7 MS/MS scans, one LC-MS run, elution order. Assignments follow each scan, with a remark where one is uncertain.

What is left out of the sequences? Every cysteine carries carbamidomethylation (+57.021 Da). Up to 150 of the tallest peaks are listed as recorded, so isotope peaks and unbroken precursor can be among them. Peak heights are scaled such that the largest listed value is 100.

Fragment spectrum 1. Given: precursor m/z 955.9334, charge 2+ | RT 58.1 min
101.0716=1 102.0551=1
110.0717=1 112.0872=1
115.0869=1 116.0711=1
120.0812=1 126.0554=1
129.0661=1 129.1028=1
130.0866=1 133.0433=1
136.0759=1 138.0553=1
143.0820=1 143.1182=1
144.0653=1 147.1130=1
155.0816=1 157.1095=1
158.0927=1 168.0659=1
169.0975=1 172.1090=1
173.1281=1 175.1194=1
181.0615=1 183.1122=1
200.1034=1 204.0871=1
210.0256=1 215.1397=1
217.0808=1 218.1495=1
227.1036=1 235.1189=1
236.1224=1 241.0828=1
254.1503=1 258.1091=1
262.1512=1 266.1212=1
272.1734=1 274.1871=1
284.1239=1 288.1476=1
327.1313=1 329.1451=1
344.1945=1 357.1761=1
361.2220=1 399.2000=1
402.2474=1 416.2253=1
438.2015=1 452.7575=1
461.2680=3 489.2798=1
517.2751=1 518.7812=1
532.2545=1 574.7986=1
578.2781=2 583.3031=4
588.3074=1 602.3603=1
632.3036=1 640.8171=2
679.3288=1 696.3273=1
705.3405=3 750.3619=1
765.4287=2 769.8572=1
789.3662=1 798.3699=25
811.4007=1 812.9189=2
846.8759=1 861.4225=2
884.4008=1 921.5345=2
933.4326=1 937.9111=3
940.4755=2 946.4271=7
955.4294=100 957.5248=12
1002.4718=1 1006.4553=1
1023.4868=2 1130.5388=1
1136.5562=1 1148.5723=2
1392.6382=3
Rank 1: AAGDGEEDEDRYLQSVR via the M+1 peak
P(correct): 99%
Elemental formula: C77H120N24O33; Calculated mass: 1908.8450 Da; Precursor neutral mass: 1909.852 Da (M+1 peak)
Fragment annotation:
m/z 101.0716: imm(Q)
m/z 102.0551: imm(E)
m/z 112.0872: imm(R-NH3)
m/z 115.0869: a2
m/z 129.0661: int. AG
m/z 136.0759: imm(Y)
m/z 143.0820: b2
m/z 157.1095: y1-H2O
m/z 158.0927: y1-NH3
m/z 172.1090: a3
m/z 175.1194: y1
m/z 200.1034: b3
m/z 274.1871: y2
m/z 344.1945: y3-NH3
m/z 361.2220: y3
m/z 489.2798: y4
m/z 518.7812: y8(2+)
m/z 583.3031: y9(2+)
m/z 602.3603: y5
m/z 632.3036: y10-NH3(2+)
m/z 640.8171: y10(2+)
m/z 696.3273: y11-H2O(2+)
m/z 705.3405: y11(2+)
m/z 765.4287: y6
m/z 769.8572: y12(2+)
m/z 789.3662: y13-H2O(2+)
m/z 798.3699: y13(2+)
m/z 846.8759: y14-H2O(2+)
m/z 884.4008: y15(2+)
m/z 921.5345: y7
m/z 946.4271: precursor-H2O(2+)
m/z 955.4294: precursor(2+)
m/z 1148.5723: y9-NH3
m/z 1392.6382: y11-NH3

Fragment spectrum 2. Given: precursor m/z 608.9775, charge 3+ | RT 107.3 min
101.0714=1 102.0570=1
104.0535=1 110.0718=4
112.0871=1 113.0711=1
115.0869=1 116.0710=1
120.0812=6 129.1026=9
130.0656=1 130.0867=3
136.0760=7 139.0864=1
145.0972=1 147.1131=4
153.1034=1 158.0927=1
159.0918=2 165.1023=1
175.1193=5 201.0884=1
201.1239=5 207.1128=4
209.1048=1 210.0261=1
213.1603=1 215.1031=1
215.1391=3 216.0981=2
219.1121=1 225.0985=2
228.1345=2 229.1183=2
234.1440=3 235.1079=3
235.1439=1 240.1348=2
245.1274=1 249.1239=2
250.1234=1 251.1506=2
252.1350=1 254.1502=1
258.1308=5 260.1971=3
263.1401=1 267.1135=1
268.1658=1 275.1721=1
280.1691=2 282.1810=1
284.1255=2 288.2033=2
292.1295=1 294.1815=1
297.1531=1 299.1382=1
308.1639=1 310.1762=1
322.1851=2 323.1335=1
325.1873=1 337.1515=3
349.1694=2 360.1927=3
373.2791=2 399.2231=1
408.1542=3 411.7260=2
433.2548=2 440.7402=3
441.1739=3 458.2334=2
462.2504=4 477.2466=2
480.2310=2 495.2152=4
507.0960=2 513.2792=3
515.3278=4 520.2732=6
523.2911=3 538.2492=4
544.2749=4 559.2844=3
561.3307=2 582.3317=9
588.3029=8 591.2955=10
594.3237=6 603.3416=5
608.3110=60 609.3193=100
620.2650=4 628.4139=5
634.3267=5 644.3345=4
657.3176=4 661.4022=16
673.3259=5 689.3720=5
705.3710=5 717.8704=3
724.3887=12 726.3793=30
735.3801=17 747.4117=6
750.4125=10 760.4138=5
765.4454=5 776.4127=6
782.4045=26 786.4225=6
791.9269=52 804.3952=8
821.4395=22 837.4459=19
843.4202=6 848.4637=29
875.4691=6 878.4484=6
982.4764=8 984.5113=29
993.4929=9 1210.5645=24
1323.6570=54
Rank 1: VTAEGVSVEEPYVLDSK via the M+3 peak
P(correct): 90%
Elemental formula: C80H128N18O30; Calculated mass: 1820.9044 Da; Protein: Proteasome subunit beta (BN1205_080090, V4YZ75); Precursor neutral mass: 1823.911 Da (M+3 peak)
Fragment annotation:
m/z 129.1026: y1-H2O
m/z 130.0867: y1-NH3
m/z 136.0760: imm(Y)
m/z 147.1131: y1
m/z 201.1239: b2
m/z 234.1440: y2
m/z 254.1502: b3-H2O
m/z 349.1694: y3
m/z 458.2334: b5
m/z 462.2504: y4
m/z 561.3307: y5
m/z 644.3345: b7
m/z 724.3887: y6
m/z 821.4395: y7

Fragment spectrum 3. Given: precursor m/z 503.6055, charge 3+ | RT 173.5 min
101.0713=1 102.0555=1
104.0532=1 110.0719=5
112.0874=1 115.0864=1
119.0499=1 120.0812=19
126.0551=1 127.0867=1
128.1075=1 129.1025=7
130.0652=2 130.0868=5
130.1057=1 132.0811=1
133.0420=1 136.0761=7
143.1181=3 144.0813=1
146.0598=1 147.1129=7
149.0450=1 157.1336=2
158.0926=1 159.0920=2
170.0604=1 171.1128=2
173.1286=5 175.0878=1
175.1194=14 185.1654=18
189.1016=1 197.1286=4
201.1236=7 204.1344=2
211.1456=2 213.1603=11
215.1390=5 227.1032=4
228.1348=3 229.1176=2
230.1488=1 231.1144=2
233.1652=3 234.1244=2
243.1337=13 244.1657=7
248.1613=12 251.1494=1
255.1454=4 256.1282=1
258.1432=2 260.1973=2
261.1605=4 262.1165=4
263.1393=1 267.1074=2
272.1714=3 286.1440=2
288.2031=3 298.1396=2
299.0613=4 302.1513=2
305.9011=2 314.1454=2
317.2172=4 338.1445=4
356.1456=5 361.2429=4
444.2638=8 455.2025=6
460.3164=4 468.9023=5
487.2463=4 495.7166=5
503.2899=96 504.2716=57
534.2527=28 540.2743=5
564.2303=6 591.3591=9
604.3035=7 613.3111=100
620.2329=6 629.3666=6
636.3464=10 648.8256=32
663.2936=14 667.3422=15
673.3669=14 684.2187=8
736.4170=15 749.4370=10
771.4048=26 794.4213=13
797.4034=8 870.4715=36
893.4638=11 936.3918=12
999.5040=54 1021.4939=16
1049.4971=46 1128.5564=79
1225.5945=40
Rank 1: VLAPEEVSAMVLTK with a sodium ion in place of a proton (+21.982 Da) (unlocalised)
P(correct): 90%
Protein: Chaperonin protein BiP (BN1205_095730, A0A0F7V8D8); Precursor neutral mass: 1507.795 Da
Fragment annotation:
m/z 102.0555: imm(E)
m/z 104.0532: imm(M)
m/z 129.1025: y1-H2O
m/z 130.0868: y1-NH3
m/z 130.1057: y1-H2O+i
m/z 147.1129: y1
m/z 185.1654: a2
m/z 197.1286: int. LT-H2O
m/z 213.1603: b2
m/z 215.1390: int. LT
m/z 227.1032: int. PE
m/z 230.1488: y2-H2O
m/z 231.1144: int. MV
m/z 248.1613: y2
m/z 258.1432: int. VSA
m/z 298.1396: int. APE
m/z 302.1513: int. AMV
m/z 361.2429: y3
m/z 460.3164: y4
m/z 564.2303: int. PEE[+21.9819]VS
m/z 591.3591: y5
m/z 604.3035: y11-H2O(2+)
m/z 613.3111: y11(2+)
m/z 648.8256: y12(2+)
m/z 749.4370: y7
m/z 999.5040: y9
m/z 1049.4971: b10
m/z 1128.5564: y10
m/z 1225.5945: y11

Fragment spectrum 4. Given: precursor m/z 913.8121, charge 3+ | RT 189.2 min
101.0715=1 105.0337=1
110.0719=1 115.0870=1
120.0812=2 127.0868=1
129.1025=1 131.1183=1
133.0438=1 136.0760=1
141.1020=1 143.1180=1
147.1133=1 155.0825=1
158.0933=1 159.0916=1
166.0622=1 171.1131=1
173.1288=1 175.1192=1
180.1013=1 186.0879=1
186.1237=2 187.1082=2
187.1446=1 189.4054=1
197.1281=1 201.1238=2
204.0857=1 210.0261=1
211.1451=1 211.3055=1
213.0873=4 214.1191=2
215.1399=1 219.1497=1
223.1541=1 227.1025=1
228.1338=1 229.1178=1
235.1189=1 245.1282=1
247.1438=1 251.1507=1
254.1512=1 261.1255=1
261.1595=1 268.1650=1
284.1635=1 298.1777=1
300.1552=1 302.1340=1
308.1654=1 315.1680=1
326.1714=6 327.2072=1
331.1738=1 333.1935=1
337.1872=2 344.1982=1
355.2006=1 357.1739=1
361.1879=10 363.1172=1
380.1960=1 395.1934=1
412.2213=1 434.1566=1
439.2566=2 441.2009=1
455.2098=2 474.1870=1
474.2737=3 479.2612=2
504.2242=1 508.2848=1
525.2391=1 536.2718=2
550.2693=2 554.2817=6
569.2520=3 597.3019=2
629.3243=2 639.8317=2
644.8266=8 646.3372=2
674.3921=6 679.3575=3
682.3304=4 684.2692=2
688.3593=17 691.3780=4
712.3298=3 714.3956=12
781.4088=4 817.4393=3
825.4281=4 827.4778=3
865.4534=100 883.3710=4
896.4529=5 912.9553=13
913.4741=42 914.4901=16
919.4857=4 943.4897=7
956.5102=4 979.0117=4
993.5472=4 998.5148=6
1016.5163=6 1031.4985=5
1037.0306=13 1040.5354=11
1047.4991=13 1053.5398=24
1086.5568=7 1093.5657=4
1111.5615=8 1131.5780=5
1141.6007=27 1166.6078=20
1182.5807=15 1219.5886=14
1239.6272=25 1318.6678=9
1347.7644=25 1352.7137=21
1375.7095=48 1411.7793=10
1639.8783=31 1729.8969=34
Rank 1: EVPDLLDAGVPGSLPHGQELPVNGTAR via the M+1 peak
P(correct): 99%
Elemental formula: C119H192N34O40; Calculated mass: 2737.4035 Da; Protein: Beta'-coat protein (TGRH88_042220, A0A7J6JZN0); Precursor neutral mass: 2738.414 Da (M+1 peak)
Fragment annotation:
m/z 101.0715: imm(Q)
m/z 110.0719: imm(H)
m/z 127.0868: int. PG-CO
m/z 155.0825: int. PG
m/z 158.0933: y1-NH3
m/z 175.1192: y1
m/z 186.0879: int. GQ
m/z 186.1237: int. VN-CO
m/z 197.1281: int. VP
m/z 201.1238: a2
m/z 211.1451: int. LP
m/z 213.0873: int. PD
m/z 214.1191: int. VN
m/z 228.1338: int. AGV
m/z 229.1178: b2
m/z 235.1189: int. PH
m/z 254.1512: int. GVP
m/z 298.1777: a3
m/z 300.1552: int. LDA
m/z 308.1654: b3-H2O
m/z 326.1714: b3
m/z 355.2006: int. PGSL
m/z 439.2566: int. PDLL
m/z 441.2009: b4
m/z 536.2718: b5-H2O
m/z 554.2817: b5
m/z 639.8317: y12(2+)
m/z 679.3575: y13-H2O(2+)
m/z 688.3593: y13(2+)
m/z 714.3956: y7
m/z 827.4778: y8
m/z 865.4534: y17(2+)
m/z 913.4741: precursor(3+)
m/z 943.4897: y19(2+)
m/z 956.5102: y9
m/z 979.0117: y20(2+)
m/z 1141.6007: y11
m/z 1375.7095: y13
m/z 1729.8969: y17

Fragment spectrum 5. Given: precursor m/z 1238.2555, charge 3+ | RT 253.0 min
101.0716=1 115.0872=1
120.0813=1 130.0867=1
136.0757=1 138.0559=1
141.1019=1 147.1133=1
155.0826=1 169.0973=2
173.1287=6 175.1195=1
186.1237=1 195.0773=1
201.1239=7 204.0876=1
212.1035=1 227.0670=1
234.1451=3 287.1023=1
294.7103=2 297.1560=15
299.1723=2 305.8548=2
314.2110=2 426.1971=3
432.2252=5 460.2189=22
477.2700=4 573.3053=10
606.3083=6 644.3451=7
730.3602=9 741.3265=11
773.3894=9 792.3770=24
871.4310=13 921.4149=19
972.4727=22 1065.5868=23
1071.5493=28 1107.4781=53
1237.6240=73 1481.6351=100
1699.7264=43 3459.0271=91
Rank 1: SLIPAQYIAEAQVIQM[+15.9949]LQGCPYNGEEGEEKDSK via the M+1 peak
P(correct): 45%
Runners-up: SLIPAQYIAEAQVIQ[+0.9840]M[+15.9949]LQGCPYNGEEGEEKDSK (prob. 10%); SLIPAQ[+0.9840]YIAEAQVIQM[+15.9949]LQGCPYNGEEGEEKDSK (prob. 10%); SLIPAQYIAEAQ[+0.9840]VIQM[+15.9949]LQGCPYNGEEGEEKDSK (prob. 10%); none of these (prob. 25%)
Precursor neutral mass: 3711.745 Da (M+1 peak)
Fragment annotation for the leading candidate:
m/z 101.0716: imm(Q)
m/z 130.0867: y1-NH3
m/z 136.0757: imm(Y)
m/z 141.1019: int. PA-CO
m/z 147.1133: y1
m/z 169.0973: int. PA
m/z 173.1287: a2
m/z 201.1239: b2
m/z 234.1451: y2
m/z 297.1560: int. PAQ
m/z 299.1723: int. AQV
m/z 314.2110: b3
m/z 460.2189: int. PAQY
m/z 477.2700: y4
m/z 573.3053: int. PAQYI
m/z 606.3083: y5
m/z 644.3451: int. PAQYIA
m/z 741.3265: y13(2+)
m/z 792.3770: y7
m/z 921.4149: y8
m/z 1107.4781: y10
m/z 1481.6351: y13

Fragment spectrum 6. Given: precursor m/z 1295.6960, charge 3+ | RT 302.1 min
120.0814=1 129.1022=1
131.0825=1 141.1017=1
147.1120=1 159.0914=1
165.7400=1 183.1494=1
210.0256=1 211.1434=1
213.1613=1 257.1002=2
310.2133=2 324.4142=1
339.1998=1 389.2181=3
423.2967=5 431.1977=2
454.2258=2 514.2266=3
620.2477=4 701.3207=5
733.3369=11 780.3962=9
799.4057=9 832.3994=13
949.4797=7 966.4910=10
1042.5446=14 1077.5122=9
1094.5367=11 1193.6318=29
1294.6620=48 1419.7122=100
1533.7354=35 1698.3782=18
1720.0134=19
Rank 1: VISSSGSDVPLVLLPVSM[+15.9949]TPAVALNPEVQSVDLYGNAK via the M+2 peak
P(correct): 85%
Runners-up: none of these (prob. 15%)
Elemental formula: C172H284N42O57S; Calculated mass: 3882.0336 Da; Protein: Putative transmembrane protein (BN1205_107230, B9QM95); Precursor neutral mass: 3884.066 Da (M+2 peak)
Fragment annotation:
m/z 129.1022: y1-H2O
m/z 147.1120: y1
m/z 183.1494: int. PL-CO
m/z 211.1434: int. PL
m/z 213.1613: b2
m/z 310.2133: int. VPL
m/z 389.2181: y4
m/z 423.2967: int. PLVL
m/z 431.1977: int. PVSM[+15.9949]
m/z 733.3369: b8
m/z 780.3962: y7
m/z 832.3994: b9
m/z 949.4797: y9-NH3
m/z 966.4910: y9
m/z 1042.5446: b11
m/z 1077.5122: y10-NH3
m/z 1094.5367: y10
m/z 1193.6318: y11
m/z 1419.7122: y13
m/z 1533.7354: y14

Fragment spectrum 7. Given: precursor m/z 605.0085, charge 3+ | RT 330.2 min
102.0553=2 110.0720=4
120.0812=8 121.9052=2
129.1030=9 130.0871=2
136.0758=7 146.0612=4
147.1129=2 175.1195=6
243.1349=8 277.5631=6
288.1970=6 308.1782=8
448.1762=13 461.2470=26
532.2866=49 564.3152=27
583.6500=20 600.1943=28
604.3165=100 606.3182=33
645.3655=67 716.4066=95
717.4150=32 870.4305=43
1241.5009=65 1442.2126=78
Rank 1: WVGGVELELIALATQGR via the M+1 peak
P(correct): 90%
Elemental formula: C82H134N22O24; Calculated mass: 1810.9941 Da; Protein: T-complex protein 1 subunit epsilon (BN1205_047080, B9PUM9); Precursor neutral mass: 1812.004 Da (M+1 peak)
Fragment annotation:
m/z 102.0553: imm(E)
m/z 175.1195: y1
m/z 243.1349: int. EL
m/z 461.2470: y4
m/z 532.2866: y5
m/z 645.3655: y6
m/z 716.4066: y7
m/z 717.4150: y7+i
m/z 870.4305: b8

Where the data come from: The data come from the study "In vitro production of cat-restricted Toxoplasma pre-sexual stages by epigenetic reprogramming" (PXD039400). The study covers Homo sapiens and Toxoplasma gondii RH. Experimental condition: strain: RH AP2XII-1 mAID / AP2XI-2 mAID; material: infected human foreskin fibroblast cells; genotype: AP2XII-1 and AP2XI-2 conditional double knockdown (auxin-inducible degron); treatment: indole-3-acetic acid (AP2 depletion); time: 48 h; medium: DMEM with 10% fetal bovine serum. Digestion protease: trypsin. The data come from Q Exactive HF.